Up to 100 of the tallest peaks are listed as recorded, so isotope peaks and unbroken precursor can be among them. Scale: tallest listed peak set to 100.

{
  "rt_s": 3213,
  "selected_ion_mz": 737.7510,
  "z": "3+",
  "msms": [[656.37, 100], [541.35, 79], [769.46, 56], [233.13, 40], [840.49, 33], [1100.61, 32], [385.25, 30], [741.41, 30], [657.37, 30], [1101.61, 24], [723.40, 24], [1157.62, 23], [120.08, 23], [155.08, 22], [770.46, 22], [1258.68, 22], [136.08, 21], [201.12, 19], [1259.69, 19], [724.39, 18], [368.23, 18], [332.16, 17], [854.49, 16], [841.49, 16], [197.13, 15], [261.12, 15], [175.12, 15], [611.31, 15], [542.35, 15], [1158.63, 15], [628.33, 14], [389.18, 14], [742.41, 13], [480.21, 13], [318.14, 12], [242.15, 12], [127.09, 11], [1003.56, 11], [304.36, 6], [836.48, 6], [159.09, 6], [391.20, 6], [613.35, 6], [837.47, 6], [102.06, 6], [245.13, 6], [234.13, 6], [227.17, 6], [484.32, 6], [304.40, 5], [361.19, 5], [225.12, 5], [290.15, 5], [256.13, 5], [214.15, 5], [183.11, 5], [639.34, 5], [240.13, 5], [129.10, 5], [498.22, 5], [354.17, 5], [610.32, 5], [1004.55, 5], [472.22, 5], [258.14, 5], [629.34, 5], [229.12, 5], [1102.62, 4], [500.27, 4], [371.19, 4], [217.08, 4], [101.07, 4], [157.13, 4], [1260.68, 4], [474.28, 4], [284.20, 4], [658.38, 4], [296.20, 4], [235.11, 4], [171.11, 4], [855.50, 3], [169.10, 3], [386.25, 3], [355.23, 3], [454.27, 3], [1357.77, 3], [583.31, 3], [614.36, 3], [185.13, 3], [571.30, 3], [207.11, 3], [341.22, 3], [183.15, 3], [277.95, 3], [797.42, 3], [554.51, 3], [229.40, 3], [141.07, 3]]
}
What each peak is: 101.07 -> a1 | 102.06 -> immonium E | 127.09 -> GP-CO internal | 136.08 -> immonium Y | 155.08 -> GP internal | 157.13 -> AI-CO internal | 171.11 -> GL internal | 175.12 -> y1 | 183.11 -> VT-H2O internal | 185.13 -> AI internal | 197.13 -> VP internal | 201.12 -> VT internal | 207.11 -> YA-CO internal | 214.15 -> a2 | 217.08 -> ES internal | 225.12 -> b2-NH3 | 227.17 -> LL internal | 229.12 -> IN[+0.9840] internal | 233.13 -> PY-CO internal | 234.13 -> PY-CO internal+i | 235.11 -> YA internal | 240.13 -> SGL-H2O internal | 242.15 -> b2 | 256.13 -> TGP internal | 258.14 -> SGL internal | 261.12 -> PY internal | 284.20 -> GLL internal | 318.14 -> GPY internal | 332.16 -> PYA internal | 354.17 -> b3-NH3 | 368.23 -> y3-NH3 | 371.19 -> b3 | 385.25 -> y3 | 389.18 -> GPYA internal | 484.32 -> y4 | 498.22 -> b5-NH3 | 541.35 -> y5 | 542.35 -> y5+i | 610.32 -> b6-H2O | 611.31 -> b6-NH3 | 628.33 -> b6 | 639.34 -> y6-NH3 | 656.37 -> y6 | 657.37 -> y19^3 | 723.40 -> b7-H2O | 724.39 -> b7-NH3 | 741.41 -> b7 | 742.41 -> b7+i | 769.46 -> y7 | 770.46 -> y7+i | 836.48 -> b8-H2O | 837.47 -> b8-NH3 | 840.49 -> y8 | 841.49 -> y8+i | 854.49 -> b8 | 855.50 -> b8+i | 1003.56 -> y9 | 1100.61 -> y10 | 1101.61 -> y10+i | 1102.62 -> y10+2i | 1157.62 -> y11 | 1158.63 -> y11+i | 1258.68 -> y12 | 1259.69 -> y12+i | 1260.68 -> y12+2i
Sequence: QLESGLLLVTGPYAIN[+0.9840]GVPLR
How sure: confident, 99%
Mods: deamidation on N16
Theoretical neutral mass: 2210.2311 Da
Error: +0.0 ppm
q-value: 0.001
Neutral mass: 2210.231 Da
Order not shown by the fragments: Q1-L2, S4-L6, P19-L20

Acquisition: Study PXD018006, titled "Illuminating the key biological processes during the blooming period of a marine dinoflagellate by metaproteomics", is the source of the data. The biological material was derived from Prorocentrum donghaiense. Sample conditions: material: cells (field phytoplankton); setting: coastal sea, dinoflagellate bloom area; extract: tryptic peptides, high-pH reversed-phase fraction. The protein sample was treated with trypsin for digestion. Precursors were fragmented using HCD; instrument: Q Exactive HF.